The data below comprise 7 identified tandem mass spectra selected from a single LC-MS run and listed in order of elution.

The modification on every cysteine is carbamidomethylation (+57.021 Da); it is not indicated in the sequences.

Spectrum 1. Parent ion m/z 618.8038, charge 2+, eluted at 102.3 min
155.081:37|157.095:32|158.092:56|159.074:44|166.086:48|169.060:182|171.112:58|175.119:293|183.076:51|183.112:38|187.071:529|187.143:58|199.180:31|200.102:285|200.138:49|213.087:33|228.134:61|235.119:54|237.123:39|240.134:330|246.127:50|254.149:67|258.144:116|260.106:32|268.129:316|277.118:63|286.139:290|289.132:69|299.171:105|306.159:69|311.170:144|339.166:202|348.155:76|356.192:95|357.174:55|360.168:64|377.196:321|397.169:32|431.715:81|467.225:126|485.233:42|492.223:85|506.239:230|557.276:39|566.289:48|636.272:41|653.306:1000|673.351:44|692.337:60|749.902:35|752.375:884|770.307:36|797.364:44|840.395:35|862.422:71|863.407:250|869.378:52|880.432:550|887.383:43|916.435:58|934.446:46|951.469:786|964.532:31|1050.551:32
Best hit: EGVAQVFEAMR, probability 0.99
Theoretical neutral mass: 1235.5969 Da; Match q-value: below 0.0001
Assignments:
155.081:37 "?"|157.095:32 "GV internal"|158.092:56 "y1-NH3"|159.074:44 "a2"|166.086:48 "?"|169.060:182 "b2-H2O"|171.112:58 "VA internal"|175.119:293 "y1"|183.076:51 "?"|183.112:38 "?"|187.071:529 "b2"|187.143:58 "?"|199.180:31 "?"|200.102:285 "AQ internal"|200.138:49 "QV-CO internal"|213.087:33 "?"|228.134:61 "QV internal"|235.119:54 "?"|237.123:39 "?"|240.134:330 "?"|246.127:50 "?"|254.149:67 "?"|258.144:116 "a3"|260.106:32 "?"|268.129:316 "b3-H2O"|277.118:63 "FE internal"|286.139:290 "b3"|289.132:69 "y2-NH3"|299.171:105 "VAQ internal"|306.159:69 "y2"|311.170:144 "?"|339.166:202 "b4-H2O"|348.155:76 "FEA internal"|356.192:95 "GVAQ internal"|357.174:55 "b4"|360.168:64 "y3-NH3"|377.196:321 "y3"|397.169:32 "?"|431.715:81 "y7-H2O 2+"|467.225:126 "b5-H2O"|485.233:42 "b5"|492.223:85 "?"|506.239:230 "y4"|557.276:39 "?"|566.289:48 "b6-H2O"|636.272:41 "?"|653.306:1000 "y5"|673.351:44 "?"|692.337:60 "?"|749.902:35 "?"|752.375:884 "y6"|770.307:36 "?"|797.364:44 "?"|840.395:35 "?"|862.422:71 "y7-H2O"|863.407:250 "y7-NH3"|869.378:52 "?"|880.432:550 "y7"|887.383:43 "?"|916.435:58 "?"|934.446:46 "y8-NH3"|951.469:786 "y8"|964.532:31 "?"|1050.551:32 "?"

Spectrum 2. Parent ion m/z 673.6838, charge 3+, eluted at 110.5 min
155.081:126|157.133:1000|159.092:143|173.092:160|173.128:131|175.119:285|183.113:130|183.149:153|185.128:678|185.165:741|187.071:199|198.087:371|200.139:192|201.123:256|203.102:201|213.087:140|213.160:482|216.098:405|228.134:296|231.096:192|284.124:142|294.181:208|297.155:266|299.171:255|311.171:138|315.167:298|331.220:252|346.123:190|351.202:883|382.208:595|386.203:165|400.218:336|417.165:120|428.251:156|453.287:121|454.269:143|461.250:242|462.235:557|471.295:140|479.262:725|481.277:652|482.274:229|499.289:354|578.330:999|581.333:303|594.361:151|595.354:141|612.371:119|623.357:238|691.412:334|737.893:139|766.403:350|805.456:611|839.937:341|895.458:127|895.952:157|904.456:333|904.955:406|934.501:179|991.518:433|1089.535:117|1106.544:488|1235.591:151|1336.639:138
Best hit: ALNTVIATEDGENLVQGFK, probability 0.99
Theoretical neutral mass: 2018.0320 Da; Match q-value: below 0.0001
Assignments:
155.081:126 "AT-H2O internal"|157.133:1000 "a2"|159.092:143 "?"|173.092:160 "AT internal"|173.128:131 "TV-CO internal"|175.119:285 "?"|183.113:130 "TV-H2O internal"|183.149:153 "?"|185.128:678 "b2"|185.165:741 "VI-CO internal"|187.071:199 "GE internal"|198.087:371 "NT-H2O internal"|200.139:192 "LN-CO internal"|201.123:256 "TV internal"|203.102:201 "TE-CO internal"|213.087:140 "TE-H2O internal"|213.160:482 "VI internal"|216.098:405 "NT internal"|228.134:296 "LN internal"|231.096:192 "TE internal"|284.124:142 "?"|294.181:208 "y2"|297.155:266 "NTV-H2O internal"|299.171:255 "b3"|311.171:138 "?"|315.167:298 "NTV internal"|331.220:252 "?"|346.123:190 "TED internal"|351.202:883 "y3"|382.208:595 "b4-H2O"|386.203:165 "?"|400.218:336 "b4"|417.165:120 "?"|428.251:156 "LNTV internal"|453.287:121 "?"|454.269:143 "?"|461.250:242 "y4-H2O"|462.235:557 "y4-NH3"|471.295:140 "a5"|479.262:725 "y4"|481.277:652 "b5-H2O"|482.274:229 "?"|499.289:354 "b5"|578.330:999 "y5"|581.333:303 "?"|594.361:151 "b6-H2O"|595.354:141 "?"|612.371:119 "b6"|623.357:238 "?"|691.412:334 "y6"|737.893:139 "?"|766.403:350 "?"|805.456:611 "y7"|839.937:341 "?"|895.458:127 "?"|895.952:157 "?"|904.456:333 "?"|904.955:406 "?"|934.501:179 "y8"|991.518:433 "y9"|1089.535:117 "?"|1106.544:488 "y10"|1235.591:151 "y11"|1336.639:138 "y12"

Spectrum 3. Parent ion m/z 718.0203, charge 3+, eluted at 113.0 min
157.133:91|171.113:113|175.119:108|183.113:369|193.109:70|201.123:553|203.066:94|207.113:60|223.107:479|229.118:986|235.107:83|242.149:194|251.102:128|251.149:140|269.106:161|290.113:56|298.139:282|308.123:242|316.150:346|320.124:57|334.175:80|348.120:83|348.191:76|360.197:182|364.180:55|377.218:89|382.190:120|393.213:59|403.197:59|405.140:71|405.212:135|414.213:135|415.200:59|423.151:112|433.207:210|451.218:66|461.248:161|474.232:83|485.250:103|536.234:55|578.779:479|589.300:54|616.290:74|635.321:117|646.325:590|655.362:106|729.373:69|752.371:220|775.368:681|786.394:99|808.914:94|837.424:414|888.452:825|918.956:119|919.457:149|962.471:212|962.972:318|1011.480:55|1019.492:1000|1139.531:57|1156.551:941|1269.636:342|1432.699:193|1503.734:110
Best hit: LDSYGLAYLHMIEGQTGGAR, probability 0.99
Theoretical neutral mass: 2151.0419 Da; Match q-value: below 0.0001
Assignments:
157.133:91 "?"|171.113:113 "GL internal"|175.119:108 "y1"|183.113:369 "?"|193.109:70 "?"|201.123:553 "a2"|203.066:94 "DS internal"|207.113:60 "AY-CO internal"|223.107:479 "SY-CO internal"|229.118:986 "b2"|235.107:83 "AY internal"|242.149:194 "GLA internal"|251.102:128 "SY internal"|251.149:140 "LH internal"|269.106:161 "HM internal"|290.113:56 "SYG-H2O internal"|298.139:282 "b3-H2O"|308.123:242 "SYG internal"|316.150:346 "b3"|320.124:57 "?"|334.175:80 "YGL internal"|348.120:83 "?"|348.191:76 "LAY internal"|360.197:182 "y4"|364.180:55 "?"|377.218:89 "?"|382.190:120 "LHM internal"|393.213:59 "?"|403.197:59 "?"|405.140:71 "?"|405.212:135 "YGLA internal"|414.213:135 "YLH internal"|415.200:59 "?"|423.151:112 "DSYG internal"|433.207:210 "?"|451.218:66 "?"|461.248:161 "y5"|474.232:83 "?"|485.250:103 "AYLH internal"|536.234:55 "b5"|578.779:479 "y11 2+"|589.300:54 "y6"|616.290:74 "?"|635.321:117 "y12 2+"|646.325:590 "y7"|655.362:106 "?"|729.373:69 "?"|752.371:220 "y14 2+"|775.368:681 "y8"|786.394:99 "?"|808.914:94 "y15 2+"|837.424:414 "y16 2+"|888.452:825 "y9"|918.956:119 "y17 2+"|919.457:149 "y17 2+ M+1"|962.471:212 "y18 2+"|962.972:318 "y18 2+ M+1"|1011.480:55 "y19-NH3 2+"|1019.492:1000 "y10"|1139.531:57 "y11-NH3"|1156.551:941 "y11"|1269.636:342 "y12"|1432.699:193 "y13"|1503.734:110 "y14"

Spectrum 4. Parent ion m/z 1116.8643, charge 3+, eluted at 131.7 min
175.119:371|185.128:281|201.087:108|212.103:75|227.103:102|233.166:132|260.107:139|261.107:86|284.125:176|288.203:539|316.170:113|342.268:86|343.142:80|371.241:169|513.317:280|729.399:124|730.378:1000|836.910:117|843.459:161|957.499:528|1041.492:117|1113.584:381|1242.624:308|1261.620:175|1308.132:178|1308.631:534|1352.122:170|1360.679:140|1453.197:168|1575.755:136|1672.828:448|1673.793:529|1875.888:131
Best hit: FISGDMTTAFIAEEYPEGFEGVNLPETDLR, probability 0.90
Theoretical neutral mass: 3347.5544 Da; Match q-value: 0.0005
Assignments:
175.119:371 "y1"|185.128:281 "IA internal"|201.087:108 "AE internal"|212.103:75 "?"|227.103:102 "PE internal"|233.166:132 "a2"|260.107:139 "?"|261.107:86 "?"|284.125:176 "PEG internal"|288.203:539 "y2"|316.170:113 "?"|342.268:86 "?"|343.142:80 "?"|371.241:169 "?"|513.317:280 "?"|729.399:124 "?"|730.378:1000 "y6"|836.910:117 "y15 2+"|843.459:161 "y7"|957.499:528 "y8"|1041.492:117 "?"|1113.584:381 "y10"|1242.624:308 "y11"|1261.620:175 "?"|1308.132:178 "?"|1308.631:534 "?"|1352.122:170 "?"|1360.679:140 "?"|1453.197:168 "?"|1575.755:136 "y14"|1672.828:448 "y15"|1673.793:529 "?"|1875.888:131 "?"

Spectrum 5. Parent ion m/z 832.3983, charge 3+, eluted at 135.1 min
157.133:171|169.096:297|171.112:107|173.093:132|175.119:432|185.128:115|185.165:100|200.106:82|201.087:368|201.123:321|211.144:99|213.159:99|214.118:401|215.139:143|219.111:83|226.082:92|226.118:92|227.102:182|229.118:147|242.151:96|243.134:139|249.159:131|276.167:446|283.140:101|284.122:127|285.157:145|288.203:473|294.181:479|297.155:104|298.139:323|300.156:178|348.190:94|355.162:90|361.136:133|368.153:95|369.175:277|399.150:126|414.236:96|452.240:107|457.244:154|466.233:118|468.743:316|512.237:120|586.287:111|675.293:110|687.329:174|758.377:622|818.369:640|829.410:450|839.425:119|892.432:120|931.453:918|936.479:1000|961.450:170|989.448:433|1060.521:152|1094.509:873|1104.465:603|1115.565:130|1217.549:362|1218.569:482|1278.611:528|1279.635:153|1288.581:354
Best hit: AGYKPGEDIYLALDCAATEYFK, probability 0.99
Theoretical neutral mass: 2494.1726 Da; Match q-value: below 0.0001
Assignments:
157.133:171 "LA-CO internal"|169.096:297 "?"|171.112:107 "?"|173.093:132 "AT internal"|175.119:432 "?"|185.128:115 "LA internal"|185.165:100 "?"|200.106:82 "?"|201.087:368 "?"|201.123:321 "DI-CO internal"|211.144:99 "?"|213.159:99 "?"|214.118:401 "?"|215.139:143 "?"|219.111:83 "?"|226.082:92 "?"|226.118:92 "?"|227.102:182 "?"|229.118:147 "DI internal"|242.151:96 "?"|243.134:139 "?"|249.159:131 "?"|276.167:446 "?"|283.140:101 "?"|284.122:127 "PGE internal"|285.157:145 "?"|288.203:473 "?"|294.181:479 "y2"|297.155:104 "?"|298.139:323 "?"|300.156:178 "ALD internal"|348.190:94 "YLA internal"|355.162:90 "?"|361.136:133 "?"|368.153:95 "?"|369.175:277 "?"|399.150:126 "PGED internal"|414.236:96 "?"|452.240:107 "?"|457.244:154 "y3"|466.233:118 "b9 2+"|468.743:316 "?"|512.237:120 "PGEDI internal"|586.287:111 "y4"|675.293:110 "?"|687.329:174 "y5"|758.377:622 "y6"|818.369:640 "b8"|829.410:450 "y7"|839.425:119 "y14 2+"|892.432:120 "?"|931.453:918 "b9"|936.479:1000 "?"|961.450:170 "y16 2+"|989.448:433 "y8"|1060.521:152 "?"|1094.509:873 "b10"|1104.465:603 "y9"|1115.565:130 "?"|1217.549:362 "y10"|1218.569:482 "?"|1278.611:528 "?"|1279.635:153 "?"|1288.581:354 "y11"

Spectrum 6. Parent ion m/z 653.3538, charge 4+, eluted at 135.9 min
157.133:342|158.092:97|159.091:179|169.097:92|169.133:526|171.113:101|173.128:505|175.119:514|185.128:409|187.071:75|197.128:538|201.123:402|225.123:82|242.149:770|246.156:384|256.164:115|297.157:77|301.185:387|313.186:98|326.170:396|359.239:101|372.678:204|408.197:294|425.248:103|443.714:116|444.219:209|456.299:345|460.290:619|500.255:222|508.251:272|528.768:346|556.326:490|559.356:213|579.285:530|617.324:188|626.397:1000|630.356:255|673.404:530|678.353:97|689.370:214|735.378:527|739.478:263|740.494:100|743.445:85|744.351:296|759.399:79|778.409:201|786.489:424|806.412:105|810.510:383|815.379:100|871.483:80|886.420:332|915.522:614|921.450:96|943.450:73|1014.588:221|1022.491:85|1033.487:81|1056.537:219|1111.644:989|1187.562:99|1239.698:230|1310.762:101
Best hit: IQASSDAAAALGMLAGAPVELNVTALR, probability 0.99
Theoretical neutral mass: 2609.3847 Da; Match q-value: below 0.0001
Assignments:
157.133:342 "?"|158.092:97 "y1-NH3"|159.091:179 "?"|169.097:92 "?"|169.133:526 "?"|171.113:101 "?"|173.128:505 "?"|175.119:514 "y1"|185.128:409 "?"|187.071:75 "?"|197.128:538 "?"|201.123:402 "?"|225.123:82 "b2-NH3"|242.149:770 "b2"|246.156:384 "?"|256.164:115 "AAL internal"|297.157:77 "AGAP internal"|301.185:387 "?"|313.186:98 "b3"|326.170:396 "PVE internal"|359.239:101 "y3"|372.678:204 "?"|408.197:294 "?"|425.248:103 "?"|443.714:116 "?"|444.219:209 "?"|456.299:345 "?"|460.290:619 "y4"|500.255:222 "?"|508.251:272 "?"|528.768:346 "?"|556.326:490 "y10 2+"|559.356:213 "y5"|579.285:530 "?"|617.324:188 "?"|626.397:1000 "?"|630.356:255 "?"|673.404:530 "y6"|678.353:97 "?"|689.370:214 "?"|735.378:527 "?"|739.478:263 "?"|740.494:100 "?"|743.445:85 "?"|744.351:296 "b8"|759.399:79 "?"|778.409:201 "?"|786.489:424 "y7"|806.412:105 "?"|810.510:383 "?"|815.379:100 "b9"|871.483:80 "?"|886.420:332 "b10"|915.522:614 "y8"|921.450:96 "?"|943.450:73 "?"|1014.588:221 "y9"|1022.491:85 "?"|1033.487:81 "?"|1056.537:219 "b12"|1111.644:989 "y10"|1187.562:99 "b13"|1239.698:230 "y12"|1310.762:101 "y13"

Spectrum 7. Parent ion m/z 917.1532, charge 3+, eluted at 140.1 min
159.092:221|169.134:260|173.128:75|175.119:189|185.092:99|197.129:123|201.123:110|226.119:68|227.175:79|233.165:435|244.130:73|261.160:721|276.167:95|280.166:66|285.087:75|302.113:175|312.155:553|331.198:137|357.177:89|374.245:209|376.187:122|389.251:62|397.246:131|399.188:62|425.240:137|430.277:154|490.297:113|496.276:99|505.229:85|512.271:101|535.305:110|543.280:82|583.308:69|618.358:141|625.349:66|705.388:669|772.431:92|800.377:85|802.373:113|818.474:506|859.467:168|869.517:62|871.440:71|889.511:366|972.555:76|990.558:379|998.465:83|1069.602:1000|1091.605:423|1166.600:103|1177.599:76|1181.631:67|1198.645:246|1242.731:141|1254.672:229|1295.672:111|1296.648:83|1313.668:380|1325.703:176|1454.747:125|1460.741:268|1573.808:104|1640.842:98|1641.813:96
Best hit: LSPVDIAGLDKWEAYTTAISQTLTR, probability 0.99
Theoretical neutral mass: 2748.4334 Da; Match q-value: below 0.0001
Assignments:
159.092:221 "Imm-W"|169.134:260 "?"|173.128:75 "a2"|175.119:189 "y1"|185.092:99 "?"|197.129:123 "?"|201.123:110 "b2"|226.119:68 "?"|227.175:79 "?"|233.165:435 "?"|244.130:73 "?"|261.160:721 "?"|276.167:95 "y2"|280.166:66 "b3-H2O"|285.087:75 "?"|302.113:175 "?"|312.155:553 "PVD internal"|331.198:137 "?"|357.177:89 "DIAG internal"|374.245:209 "?"|376.187:122 "?"|389.251:62 "y3"|397.246:131 "b4"|399.188:62 "SPVD internal"|425.240:137 "PVDI internal"|430.277:154 "?"|490.297:113 "y4"|496.276:99 "PVDIA internal"|505.229:85 "?"|512.271:101 "b5"|535.305:110 "?"|543.280:82 "?"|583.308:69 "?"|618.358:141 "y5"|625.349:66 "b6"|705.388:669 "y6"|772.431:92 "?"|800.377:85 "?"|802.373:113 "?"|818.474:506 "y7"|859.467:168 "?"|869.517:62 "?"|871.440:71 "b16-H2O 2+"|889.511:366 "y8"|972.555:76 "y9-H2O"|990.558:379 "y9"|998.465:83 "?"|1069.602:1000 "?"|1091.605:423 "y10"|1166.600:103 "?"|1177.599:76 "?"|1181.631:67 "?"|1198.645:246 "?"|1242.731:141 "?"|1254.672:229 "y11"|1295.672:111 "?"|1296.648:83 "?"|1313.668:380 "?"|1325.703:176 "y12"|1454.747:125 "y13"|1460.741:268 "?"|1573.808:104 "?"|1640.842:98 "y14"|1641.813:96 "b15-NH3"

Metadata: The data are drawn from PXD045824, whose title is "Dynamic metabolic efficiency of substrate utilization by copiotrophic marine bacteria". Species listed for the study: Alteromonas macleodii and Ruegeria pomeroyi DSS-3. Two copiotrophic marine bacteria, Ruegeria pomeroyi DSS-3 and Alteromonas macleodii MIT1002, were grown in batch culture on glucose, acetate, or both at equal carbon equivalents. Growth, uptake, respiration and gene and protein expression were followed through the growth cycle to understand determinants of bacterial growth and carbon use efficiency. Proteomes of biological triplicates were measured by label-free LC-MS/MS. The sample: strain: DSS-3; material: cells; medium: acetate. The protease used was trypsin. Instrument = Orbitrap Fusion.